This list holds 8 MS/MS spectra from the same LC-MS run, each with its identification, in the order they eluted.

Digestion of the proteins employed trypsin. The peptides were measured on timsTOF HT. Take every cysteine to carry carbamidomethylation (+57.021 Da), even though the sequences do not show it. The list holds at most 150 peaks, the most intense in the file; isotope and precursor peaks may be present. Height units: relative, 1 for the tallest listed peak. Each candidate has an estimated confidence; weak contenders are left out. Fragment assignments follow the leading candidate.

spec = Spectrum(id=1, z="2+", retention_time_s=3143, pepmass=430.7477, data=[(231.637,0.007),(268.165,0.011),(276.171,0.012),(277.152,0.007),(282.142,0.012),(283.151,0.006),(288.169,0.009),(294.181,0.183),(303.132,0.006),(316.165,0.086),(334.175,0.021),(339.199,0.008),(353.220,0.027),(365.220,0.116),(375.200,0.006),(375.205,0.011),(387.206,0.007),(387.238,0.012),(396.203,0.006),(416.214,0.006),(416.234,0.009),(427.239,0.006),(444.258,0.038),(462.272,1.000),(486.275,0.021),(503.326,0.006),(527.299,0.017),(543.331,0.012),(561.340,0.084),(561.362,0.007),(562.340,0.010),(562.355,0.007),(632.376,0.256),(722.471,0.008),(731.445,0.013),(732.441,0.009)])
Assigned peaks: 462.272 y4, 632.376 y6, 294.181 y2, 365.220 y3, 316.165 int(PAF), 561.340 y5, 444.258 y4-H2O, 731.445 y7, 276.171 y2-H2O, 282.142 b3-H2O, 268.165 int(AVP), 562.340 y5 13C, 277.152 y2-NH3, 231.637 y4 2+
Call: EVAVPAFK (confident, 99%)
Modified residues: none | Neutral mass: 859.481 Da

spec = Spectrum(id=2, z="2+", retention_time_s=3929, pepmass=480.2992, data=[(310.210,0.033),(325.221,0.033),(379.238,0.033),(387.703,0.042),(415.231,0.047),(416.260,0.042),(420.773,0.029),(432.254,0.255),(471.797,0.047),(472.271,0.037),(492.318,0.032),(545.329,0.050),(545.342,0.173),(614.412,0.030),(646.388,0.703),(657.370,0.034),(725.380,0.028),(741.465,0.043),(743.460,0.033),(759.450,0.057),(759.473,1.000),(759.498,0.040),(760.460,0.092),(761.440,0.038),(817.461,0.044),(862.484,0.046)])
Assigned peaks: 759.473 y7, 646.388 y6, 432.254 y4, 545.342 y5, 415.231 y4-NH3, 741.465 y7-H2O, 420.773 y8-H2O 2+
Call: TVLTLLGSR (confident, 99%)
Modified residues: none | Neutral mass: 958.584 Da

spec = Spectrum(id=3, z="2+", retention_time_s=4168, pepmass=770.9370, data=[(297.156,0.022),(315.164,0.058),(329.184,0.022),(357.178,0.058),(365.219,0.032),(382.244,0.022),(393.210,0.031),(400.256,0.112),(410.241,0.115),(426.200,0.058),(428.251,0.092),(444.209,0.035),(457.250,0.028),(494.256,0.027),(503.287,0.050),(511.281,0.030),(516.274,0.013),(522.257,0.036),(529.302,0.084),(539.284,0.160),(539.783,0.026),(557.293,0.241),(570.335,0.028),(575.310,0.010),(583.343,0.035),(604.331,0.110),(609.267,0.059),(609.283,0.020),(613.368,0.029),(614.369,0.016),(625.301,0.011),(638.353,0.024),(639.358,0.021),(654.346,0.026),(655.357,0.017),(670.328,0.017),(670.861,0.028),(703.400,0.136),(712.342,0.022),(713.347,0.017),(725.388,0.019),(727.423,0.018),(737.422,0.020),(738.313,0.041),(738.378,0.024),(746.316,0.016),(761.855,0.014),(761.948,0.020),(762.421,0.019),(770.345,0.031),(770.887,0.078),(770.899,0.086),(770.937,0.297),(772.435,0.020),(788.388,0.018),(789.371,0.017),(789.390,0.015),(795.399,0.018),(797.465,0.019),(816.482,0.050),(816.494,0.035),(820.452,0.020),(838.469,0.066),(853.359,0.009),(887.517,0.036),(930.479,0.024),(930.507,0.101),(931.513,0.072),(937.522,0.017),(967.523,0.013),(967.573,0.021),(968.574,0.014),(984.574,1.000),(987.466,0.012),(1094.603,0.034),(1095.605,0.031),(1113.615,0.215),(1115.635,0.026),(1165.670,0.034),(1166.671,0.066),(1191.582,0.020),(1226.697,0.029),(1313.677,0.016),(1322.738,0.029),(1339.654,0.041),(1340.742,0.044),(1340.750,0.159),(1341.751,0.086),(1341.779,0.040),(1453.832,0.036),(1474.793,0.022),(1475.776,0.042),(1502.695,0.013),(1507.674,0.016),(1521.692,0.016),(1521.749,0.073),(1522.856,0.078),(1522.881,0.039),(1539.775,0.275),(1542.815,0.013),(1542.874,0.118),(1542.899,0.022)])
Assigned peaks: 984.574 y9, 770.937 p 2+, 557.293 b6, 1113.615 y10, 539.284 b6-H2O, 703.400 y6, 410.241 b5-H2O, 400.256 a5, 604.331 y5, 428.251 b5, 529.302 a6, 838.469 b9, 357.178 int(QVE), 315.164 b4, 816.482 y7, 503.287 y4, 1340.742 y13, 887.517 y8, 1453.832 y14, 1322.738 y13-H2O, 1226.697 y11, 654.346 b7, 297.156 b4-H2O, 329.184 int(VTQ), 820.452 b9-H2O, 762.421 p-NH3 2+, 725.388 b8, 727.423 y14 2+
Call: SIGGLEPAIVTQVEK (confident, 99%)
Modified residues: none | Neutral mass: 1539.859 Da
Probable co-eluting peptide: VTFNM(ox)PYGPEVIR (2+), giving 609.267 b5, 613.368 y5, 930.507 y8, 1191.582 y10

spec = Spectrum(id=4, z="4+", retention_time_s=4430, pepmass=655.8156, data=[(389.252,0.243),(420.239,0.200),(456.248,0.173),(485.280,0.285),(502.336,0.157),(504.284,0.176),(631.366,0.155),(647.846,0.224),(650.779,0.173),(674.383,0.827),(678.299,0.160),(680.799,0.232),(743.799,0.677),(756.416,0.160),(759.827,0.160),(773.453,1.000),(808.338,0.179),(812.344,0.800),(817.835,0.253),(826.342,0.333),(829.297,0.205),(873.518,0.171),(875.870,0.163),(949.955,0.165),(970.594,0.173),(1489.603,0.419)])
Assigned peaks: 773.453 y7, 674.383 y6, 826.342 b15 2+, 817.835 b15-NH3 2+, 389.252 y3, 504.284 y4, 650.779 b12 2+
Call: DLDKDSAEHMASMGYPVVGIDTLR (probable, 90%)
Modified residues: none | Neutral mass: 2619.233 Da

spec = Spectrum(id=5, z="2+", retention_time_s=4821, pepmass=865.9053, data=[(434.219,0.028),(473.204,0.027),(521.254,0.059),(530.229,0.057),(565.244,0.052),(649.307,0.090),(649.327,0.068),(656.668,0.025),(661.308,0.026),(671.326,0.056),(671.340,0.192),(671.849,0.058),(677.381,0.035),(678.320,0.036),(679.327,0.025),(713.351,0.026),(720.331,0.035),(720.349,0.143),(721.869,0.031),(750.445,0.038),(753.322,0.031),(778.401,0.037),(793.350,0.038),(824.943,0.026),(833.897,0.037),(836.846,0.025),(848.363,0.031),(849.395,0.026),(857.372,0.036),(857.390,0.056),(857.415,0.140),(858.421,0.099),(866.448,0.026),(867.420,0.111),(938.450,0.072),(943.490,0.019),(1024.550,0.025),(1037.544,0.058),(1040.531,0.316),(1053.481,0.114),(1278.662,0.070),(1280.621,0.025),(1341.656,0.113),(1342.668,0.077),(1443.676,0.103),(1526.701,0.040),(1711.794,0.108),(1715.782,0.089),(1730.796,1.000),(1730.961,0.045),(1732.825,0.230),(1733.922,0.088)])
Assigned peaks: 1730.796 p, 720.349 y6, 1053.481 y9, 1443.676 y12, 649.307 y5, 938.450 y8, 521.254 y4, 857.390 p-NH3 2+, 565.244 b4, 1526.701 y13-H2O, 793.350 b6, 678.320 b5, 434.219 y3, 661.308 b5-NH3, 849.395 y7-H2O, 1280.621 y11, 679.327 b5 13C
Call: WTYNLDAFAQSMQR (confident, 99%)
Modified residues: none | Neutral mass: 1729.796 Da

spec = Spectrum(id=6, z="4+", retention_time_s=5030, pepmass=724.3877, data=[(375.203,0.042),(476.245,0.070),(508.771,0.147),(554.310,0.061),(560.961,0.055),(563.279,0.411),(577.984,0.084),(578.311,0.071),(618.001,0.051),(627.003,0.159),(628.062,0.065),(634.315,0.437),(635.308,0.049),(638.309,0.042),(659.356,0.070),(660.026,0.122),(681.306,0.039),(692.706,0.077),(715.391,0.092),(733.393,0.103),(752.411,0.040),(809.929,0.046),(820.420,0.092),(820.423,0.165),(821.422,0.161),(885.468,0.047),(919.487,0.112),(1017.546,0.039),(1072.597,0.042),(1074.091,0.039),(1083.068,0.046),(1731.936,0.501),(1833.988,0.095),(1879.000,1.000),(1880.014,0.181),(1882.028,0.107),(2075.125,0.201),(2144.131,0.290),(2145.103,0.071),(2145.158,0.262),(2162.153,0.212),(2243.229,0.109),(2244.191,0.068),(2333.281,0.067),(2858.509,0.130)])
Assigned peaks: 1879.000 b17, 1731.936 b16, 634.315 y6, 563.279 y5, 2144.131 b20-H2O, 2162.153 b20, 2075.125 b19, 1880.014 b17 13C, 627.003 b17 3+, 508.771 y10 2+, 919.487 y9, 2243.229 b21-H2O, 733.393 y7, 820.420 y8, 577.984 b16 3+, 2145.103 b20-NH3, 476.245 y4, 659.356 b18 3+, 2244.191 b21-NH3, 554.310 b10 2+, 885.468 y17-H2O 2+, 375.203 y3, 752.411 b14 2+
Call: LQGEHTLSLKPGEILDFPVSVASTAER (probable, 90%)
Modified residues: none | Neutral mass: 2893.522 Da

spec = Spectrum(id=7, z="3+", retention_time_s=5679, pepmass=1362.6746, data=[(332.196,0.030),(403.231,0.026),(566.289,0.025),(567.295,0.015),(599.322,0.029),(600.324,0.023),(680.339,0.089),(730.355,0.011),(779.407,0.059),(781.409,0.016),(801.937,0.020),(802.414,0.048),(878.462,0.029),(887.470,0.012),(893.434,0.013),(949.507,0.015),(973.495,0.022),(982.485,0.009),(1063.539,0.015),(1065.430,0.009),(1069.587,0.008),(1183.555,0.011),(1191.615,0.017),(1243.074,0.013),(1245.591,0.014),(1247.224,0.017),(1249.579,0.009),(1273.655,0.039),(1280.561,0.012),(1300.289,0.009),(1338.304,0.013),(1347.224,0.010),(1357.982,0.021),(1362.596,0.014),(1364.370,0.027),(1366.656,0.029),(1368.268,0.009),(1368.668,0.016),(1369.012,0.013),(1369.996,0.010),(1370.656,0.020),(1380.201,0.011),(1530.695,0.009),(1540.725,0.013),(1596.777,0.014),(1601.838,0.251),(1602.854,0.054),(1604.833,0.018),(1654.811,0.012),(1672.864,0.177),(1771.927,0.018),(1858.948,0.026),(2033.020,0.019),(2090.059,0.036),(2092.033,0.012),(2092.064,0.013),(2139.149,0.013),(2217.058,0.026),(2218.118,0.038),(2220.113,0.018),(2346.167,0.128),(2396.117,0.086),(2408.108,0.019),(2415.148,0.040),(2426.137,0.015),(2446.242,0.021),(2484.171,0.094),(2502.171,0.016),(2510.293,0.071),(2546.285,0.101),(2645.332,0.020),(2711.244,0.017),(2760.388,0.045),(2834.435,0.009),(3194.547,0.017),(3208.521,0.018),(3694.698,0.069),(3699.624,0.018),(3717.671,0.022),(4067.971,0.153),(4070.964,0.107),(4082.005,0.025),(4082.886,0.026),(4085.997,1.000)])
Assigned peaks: 4085.997 p, 1601.838 y15, 1672.864 y16, 2346.167 y23, 2546.285 y25, 680.339 y6, 2396.117 b22-H2O, 779.407 y7, 1602.854 y15 13C, 1273.655 y25 2+, 2218.118 y22, 2090.059 y21, 332.196 y3, 599.322 b5, 878.462 y8, 1858.948 y18, 403.231 y4, 566.289 y5, 600.324 b5 13C, 973.495 y19 2+, 2645.332 y26, 2033.020 y20, 1771.927 y17, 3208.521 b30, 1191.615 y11, 2711.244 b25, 567.295 y5 13C, 949.507 y9, 1063.539 y10, 893.434 b7, 1540.725 b13, 1380.201 y27 2+, 730.355 b6
Call: WTTPIMYDGYVNVTVQQGSSSVAPEAIQNAVVNYAQGK (confident, 99%)
Modified residues: none | Protein: Baseplate protein J-like barrel domain-containing protein (A0A6M4B7M4) | Position in protein: 305-342 | Neutral mass: 4085.002 Da

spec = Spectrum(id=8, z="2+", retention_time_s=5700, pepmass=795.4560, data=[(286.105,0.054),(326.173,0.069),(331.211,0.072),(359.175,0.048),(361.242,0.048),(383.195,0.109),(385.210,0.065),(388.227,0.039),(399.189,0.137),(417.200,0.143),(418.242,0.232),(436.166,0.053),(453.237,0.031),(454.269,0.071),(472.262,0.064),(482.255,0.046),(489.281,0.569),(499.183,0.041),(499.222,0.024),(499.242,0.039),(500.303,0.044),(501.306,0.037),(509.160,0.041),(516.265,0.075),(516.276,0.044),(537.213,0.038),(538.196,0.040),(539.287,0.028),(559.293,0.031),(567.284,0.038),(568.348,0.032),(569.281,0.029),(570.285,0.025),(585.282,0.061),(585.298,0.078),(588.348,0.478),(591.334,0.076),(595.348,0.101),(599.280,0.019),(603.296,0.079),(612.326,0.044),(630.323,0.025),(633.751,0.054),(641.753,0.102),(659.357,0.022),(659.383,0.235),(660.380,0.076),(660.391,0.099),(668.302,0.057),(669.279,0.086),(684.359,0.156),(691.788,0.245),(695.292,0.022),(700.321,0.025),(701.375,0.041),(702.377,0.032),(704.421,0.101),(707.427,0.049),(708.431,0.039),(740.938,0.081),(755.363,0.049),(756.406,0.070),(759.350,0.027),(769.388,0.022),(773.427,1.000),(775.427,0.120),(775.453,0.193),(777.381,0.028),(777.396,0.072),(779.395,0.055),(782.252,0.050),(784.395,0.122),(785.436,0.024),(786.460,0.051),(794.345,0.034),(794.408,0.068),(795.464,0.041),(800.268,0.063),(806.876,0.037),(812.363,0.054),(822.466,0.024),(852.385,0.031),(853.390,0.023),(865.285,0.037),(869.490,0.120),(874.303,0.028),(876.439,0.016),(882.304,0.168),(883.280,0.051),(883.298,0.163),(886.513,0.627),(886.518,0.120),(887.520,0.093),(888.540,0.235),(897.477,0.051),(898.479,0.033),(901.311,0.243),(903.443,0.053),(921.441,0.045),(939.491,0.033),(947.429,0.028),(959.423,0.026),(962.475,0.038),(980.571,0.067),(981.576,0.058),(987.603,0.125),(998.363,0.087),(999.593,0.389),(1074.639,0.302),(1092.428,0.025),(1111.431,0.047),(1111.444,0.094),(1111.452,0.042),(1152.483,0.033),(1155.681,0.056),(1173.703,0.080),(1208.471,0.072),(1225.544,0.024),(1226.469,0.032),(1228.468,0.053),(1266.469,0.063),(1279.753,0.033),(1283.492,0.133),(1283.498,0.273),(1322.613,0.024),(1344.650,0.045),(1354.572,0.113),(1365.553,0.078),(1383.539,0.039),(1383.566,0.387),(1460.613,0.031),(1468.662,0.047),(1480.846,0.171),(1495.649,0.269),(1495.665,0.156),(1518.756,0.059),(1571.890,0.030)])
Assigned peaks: 1074.639 y10, 888.540 y8, 775.453 y7, 684.359 b7-H2O, 417.200 b4, 399.189 b4-H2O, 987.603 y9, 704.421 y6, 1173.703 y11, 603.296 b6, 591.334 y5, 516.265 b5, 585.282 b6-H2O, 1155.681 y11-H2O, 286.105 b3-H2O, 361.242 y3, 388.227 y7 2+
Call: DTSLVSVIAITELTK (confident, 99%)
Modified residues: none | Neutral mass: 1588.897 Da